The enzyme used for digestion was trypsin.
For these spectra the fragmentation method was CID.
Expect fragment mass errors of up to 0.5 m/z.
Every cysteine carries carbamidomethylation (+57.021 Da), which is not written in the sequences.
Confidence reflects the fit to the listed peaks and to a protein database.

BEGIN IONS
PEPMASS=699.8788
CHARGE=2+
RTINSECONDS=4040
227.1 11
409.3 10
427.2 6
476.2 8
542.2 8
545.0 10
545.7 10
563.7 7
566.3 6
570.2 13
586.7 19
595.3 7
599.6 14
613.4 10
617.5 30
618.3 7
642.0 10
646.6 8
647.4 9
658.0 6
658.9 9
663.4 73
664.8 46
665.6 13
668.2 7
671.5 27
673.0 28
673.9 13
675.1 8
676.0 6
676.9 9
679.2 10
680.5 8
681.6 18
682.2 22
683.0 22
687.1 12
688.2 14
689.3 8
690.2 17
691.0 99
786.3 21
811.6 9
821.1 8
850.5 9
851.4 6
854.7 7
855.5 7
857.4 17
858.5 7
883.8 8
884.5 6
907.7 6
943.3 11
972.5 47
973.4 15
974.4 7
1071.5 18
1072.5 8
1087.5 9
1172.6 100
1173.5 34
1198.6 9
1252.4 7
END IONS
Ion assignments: y10 at 1172.6; p-H2O++ at 691.0; y8 at 972.5; y10 M+1 at 1173.5; y5-NH3 or b7-H2O at 682.2; y6 at 786.3; y10++ at 586.7; y9 at 1071.5; y7 at 857.4; y8 M+1 at 973.4; y4 at 570.2; b2 at 227.1; b4-H2O at 409.3; b6 at 613.4; b10-H2O at 1087.5; b5 at 542.2; y9 M+1 at 1072.5; b6-H2O at 595.3; y7 M+1 at 858.5; b4 at 427.2
Assignment: IITVDASEYIFK
Probability: 0.50
Alternatives: LITVDASEYIFK [0.50]
I/L variants: identical fragment masses.